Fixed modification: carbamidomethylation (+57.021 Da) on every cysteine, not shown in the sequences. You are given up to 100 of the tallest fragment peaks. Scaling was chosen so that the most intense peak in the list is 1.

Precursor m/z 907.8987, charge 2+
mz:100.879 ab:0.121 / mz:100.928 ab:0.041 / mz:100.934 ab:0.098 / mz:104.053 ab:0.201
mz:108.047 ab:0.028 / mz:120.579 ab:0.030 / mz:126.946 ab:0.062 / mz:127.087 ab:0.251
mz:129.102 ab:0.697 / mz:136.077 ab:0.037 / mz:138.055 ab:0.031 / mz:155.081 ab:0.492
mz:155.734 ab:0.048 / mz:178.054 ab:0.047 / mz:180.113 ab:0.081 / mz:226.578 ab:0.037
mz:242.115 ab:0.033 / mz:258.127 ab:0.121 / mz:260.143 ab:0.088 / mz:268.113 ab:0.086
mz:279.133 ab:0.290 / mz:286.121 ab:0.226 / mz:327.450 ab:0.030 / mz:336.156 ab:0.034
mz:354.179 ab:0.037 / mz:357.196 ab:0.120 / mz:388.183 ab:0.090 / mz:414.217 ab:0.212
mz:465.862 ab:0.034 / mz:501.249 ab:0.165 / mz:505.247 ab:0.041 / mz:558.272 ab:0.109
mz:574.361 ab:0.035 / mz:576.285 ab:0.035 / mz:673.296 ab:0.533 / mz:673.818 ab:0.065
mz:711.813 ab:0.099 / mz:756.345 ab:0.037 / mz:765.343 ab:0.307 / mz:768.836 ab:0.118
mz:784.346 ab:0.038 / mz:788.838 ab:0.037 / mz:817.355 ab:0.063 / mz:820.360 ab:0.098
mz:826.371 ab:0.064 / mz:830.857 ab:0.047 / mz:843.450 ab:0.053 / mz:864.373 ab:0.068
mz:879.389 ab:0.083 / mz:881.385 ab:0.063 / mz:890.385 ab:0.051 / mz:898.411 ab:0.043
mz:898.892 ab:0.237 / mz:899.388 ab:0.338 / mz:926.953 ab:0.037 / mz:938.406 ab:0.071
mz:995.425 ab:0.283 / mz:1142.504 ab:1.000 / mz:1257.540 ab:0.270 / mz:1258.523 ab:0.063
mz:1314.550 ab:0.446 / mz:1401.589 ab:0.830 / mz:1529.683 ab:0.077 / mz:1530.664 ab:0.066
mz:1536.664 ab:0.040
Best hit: GPMKSGN[Deamidated]FGGSRNMGGPY, 0.99
Chemical formula: C76H115N23O25S2
Monoisotopic mass: 1813.7876 Da
Matched intensity: 79%
Bonds covered: 14 of 17
Protein match: Heterogeneous nuclear ribonucleoproteins A2/B1 (HNRNPA2B1, P22626)
Residues: 314-331
Taxon: Homo sapiens
Explained peaks:
1142.504  y11
1401.589  y14
673.296  b7
155.081  b2
1314.550  y13
899.388  prec-17(2+)
765.343  y15(2+)
279.133  y2
995.425  y10
1257.540  y12
127.087  a2
898.892  prec-18(2+)
286.121  b3
414.217  b4
104.053  immonium M
501.249  b5
258.127  a3
357.196  int(PMK)
768.836  b16(2+)
558.272  b6
711.813  b14(2+)
820.360  b8
388.183  int(KSGN[Deamidated])
260.143  int(MK)
268.113  b3-18
879.389  y17(2+)
1529.683  y15
938.406  y9
864.373  y8-17
817.355  b17(2+)
881.385  y8
830.857  y16(2+)
1536.664  b16
136.077  immonium Y
756.345  y15-18(2+)
336.156  y3

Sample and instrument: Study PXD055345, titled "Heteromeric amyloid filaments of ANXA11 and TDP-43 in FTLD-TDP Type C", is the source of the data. The origin of the sample is Homo sapiens. Experimental condition: material: prefrontal cortex, sarkosyl-insoluble filament extract; clinical group: FTLD-TDP type C; extract: sarkosyl-insoluble, chymotrypsin digest; fraction: 4. Protein cleavage by chymotrypsin. Fragmentation by HCD; spectra measured on Q Exactive Plus.